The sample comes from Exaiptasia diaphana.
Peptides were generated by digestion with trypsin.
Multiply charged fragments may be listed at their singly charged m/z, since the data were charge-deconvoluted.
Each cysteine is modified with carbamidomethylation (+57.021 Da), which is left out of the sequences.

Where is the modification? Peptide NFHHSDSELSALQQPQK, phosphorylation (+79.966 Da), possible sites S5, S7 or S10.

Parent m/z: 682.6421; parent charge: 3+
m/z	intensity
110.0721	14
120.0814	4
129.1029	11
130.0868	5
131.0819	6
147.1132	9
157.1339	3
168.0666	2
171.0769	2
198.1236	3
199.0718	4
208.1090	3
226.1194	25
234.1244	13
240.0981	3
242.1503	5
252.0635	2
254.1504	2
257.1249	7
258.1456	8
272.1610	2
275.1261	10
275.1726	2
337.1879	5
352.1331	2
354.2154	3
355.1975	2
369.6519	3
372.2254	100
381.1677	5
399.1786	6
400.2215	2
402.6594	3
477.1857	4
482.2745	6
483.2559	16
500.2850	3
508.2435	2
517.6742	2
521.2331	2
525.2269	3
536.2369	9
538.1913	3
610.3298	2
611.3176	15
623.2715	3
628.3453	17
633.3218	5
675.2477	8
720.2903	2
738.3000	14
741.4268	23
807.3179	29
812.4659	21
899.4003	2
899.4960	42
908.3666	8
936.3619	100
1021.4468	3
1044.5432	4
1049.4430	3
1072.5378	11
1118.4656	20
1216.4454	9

S7 accounts for b(6)++ at 369.6519, b(5)+ at 623.2715 and b(6)+ at 738.3000, which S5 cannot do. Take b(8)++ at 517.6742 and y(8)+ at 899.4960: this evidence fits S7 and not S10. The peptide is NFHHSDS(ph)ELSALQQPQK, with the modification on S7.

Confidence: confident
Explained peaks: 372.2254 y(3)+; 936.3619 b(8)-H3PO4+; 899.4960 y(8)+; 807.3179 b(7)-H3PO4+; 226.1194 internal-QP; 741.4268 y(6)+; 812.4659 y(7)+; 628.3453 y(5)+; 483.2559 y(4)-NH3+; 611.3176 y(5)-NH3+; 110.0721 H immonium; 738.3000 b(6)+; 234.1244 a(2)+; 129.1029 y(1)-H2O+; 275.1261 internal-HH; 147.1132 y(1)+; 536.2369 b(4)+; 1216.4454 b(10)-H2O+; 258.1456 y(2)-NH3+; 257.1249 internal-QQ; 482.2745 y(4)-H2O+; 399.1786 b(3)+; 242.1503 internal-LQ; 130.0868 y(1)-NH3+; 381.1677 b(3)-H2O+; 477.1857 internal-HHSD; 120.0814 F immonium; 369.6519 b(6)++; 1049.4430 b(9)-H3PO4+; 198.1236 internal-QP-CO; 500.2850 y(4)+; 354.2154 y(3)-H2O+; 623.2715 b(5)+; 525.2269 b(9)-H3PO4++; 272.1610 internal-LSA; 355.1975 y(3)-NH3+; 720.2903 b(6)-H2O+; 508.2435 a(4)+; 517.6742 b(8)++; 275.1726 y(2)+; 254.1504 internal-LSA-H2O; 400.2215 internal-SALQ